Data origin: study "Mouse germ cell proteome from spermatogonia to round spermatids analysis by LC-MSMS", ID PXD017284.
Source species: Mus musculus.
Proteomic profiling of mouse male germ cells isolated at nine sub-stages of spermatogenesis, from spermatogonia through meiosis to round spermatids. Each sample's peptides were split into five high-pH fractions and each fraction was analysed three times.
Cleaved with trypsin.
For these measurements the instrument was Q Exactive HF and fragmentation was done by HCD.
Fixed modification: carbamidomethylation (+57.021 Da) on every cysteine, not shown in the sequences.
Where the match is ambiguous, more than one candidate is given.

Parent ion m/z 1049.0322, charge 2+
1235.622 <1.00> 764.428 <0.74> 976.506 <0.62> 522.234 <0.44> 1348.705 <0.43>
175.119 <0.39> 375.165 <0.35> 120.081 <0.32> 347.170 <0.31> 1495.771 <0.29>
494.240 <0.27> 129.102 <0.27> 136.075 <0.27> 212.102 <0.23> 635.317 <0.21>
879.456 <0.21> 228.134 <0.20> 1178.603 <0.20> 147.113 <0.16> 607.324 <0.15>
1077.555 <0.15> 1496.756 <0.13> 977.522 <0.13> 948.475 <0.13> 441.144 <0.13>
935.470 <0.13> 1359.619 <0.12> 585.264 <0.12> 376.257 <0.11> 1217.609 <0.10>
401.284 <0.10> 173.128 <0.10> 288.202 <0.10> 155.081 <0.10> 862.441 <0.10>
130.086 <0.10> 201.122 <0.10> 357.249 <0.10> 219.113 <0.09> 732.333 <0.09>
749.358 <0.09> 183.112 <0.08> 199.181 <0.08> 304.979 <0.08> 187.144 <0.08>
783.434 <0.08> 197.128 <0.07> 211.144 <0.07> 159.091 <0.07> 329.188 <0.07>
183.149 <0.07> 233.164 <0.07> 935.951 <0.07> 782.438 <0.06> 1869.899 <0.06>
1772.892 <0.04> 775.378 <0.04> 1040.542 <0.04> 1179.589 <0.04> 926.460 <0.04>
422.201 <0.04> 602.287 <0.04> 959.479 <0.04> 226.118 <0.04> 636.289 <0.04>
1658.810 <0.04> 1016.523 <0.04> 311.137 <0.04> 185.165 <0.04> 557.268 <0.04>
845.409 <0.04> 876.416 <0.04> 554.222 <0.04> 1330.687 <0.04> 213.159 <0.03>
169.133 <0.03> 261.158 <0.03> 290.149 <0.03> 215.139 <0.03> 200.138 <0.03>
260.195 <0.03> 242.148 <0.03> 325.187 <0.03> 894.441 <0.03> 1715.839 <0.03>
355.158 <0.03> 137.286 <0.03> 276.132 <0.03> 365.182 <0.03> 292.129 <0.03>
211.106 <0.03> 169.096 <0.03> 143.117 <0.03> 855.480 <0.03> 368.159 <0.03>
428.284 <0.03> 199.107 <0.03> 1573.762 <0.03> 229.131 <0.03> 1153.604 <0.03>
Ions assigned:
175.119: y1 +R
288.202: y2 +I
401.284: y3 +L
764.428: y6 +SFE
879.456: y7 +N(deam)
976.506: y8 +P
1077.555: y9 +T
1178.603: y10 +T
1235.622: y11 +G
1348.705: y12 +I
1495.771: y13 +F
1715.839: y15 +GY
1772.892: y16 +G
935.470: y17^2 +P
228.134: b2 +LN
325.187: b3 +P
602.287: b6 +GGY
749.358: b7 +F
862.441: b8 +I
959.479: y8-NH3
1217.609: y11-H2O
1330.687: y12-H2O
926.460: y17-H2O^2
211.106: b2-NH3
365.182: b4-NH3
422.201: b5-NH3
585.264: b6-NH3
732.333: b7-NH3
845.409: b8-NH3
200.138: a2
155.081: internal-PG
199.107: internal-TP
212.102: internal-NP
233.164: internal-FI-CO
261.158: internal-FI
311.137: internal-YF
368.159: internal-GYF
375.165: internal-PGGY
522.234: internal-PGGYF
635.317: internal-PGGYFI
120.081: immonium F
136.075: immonium Y
Peptide: LNPGGYFIGTTPN(deam)SFELIR
ID confidence: very high
Elemental formula: C97H145N23O29
Monoisotopic mass: 2096.0579 Da
Share of listed intensity explained: 63%
Bonds covered: 14 of 18
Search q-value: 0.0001
From protein: mRNA cap guanine-N(7) methyltransferase (Rnmt, Q9D0L8)
Position in protein: 297-315
Species: Mus musculus
Neutral mass: 2096.050 Da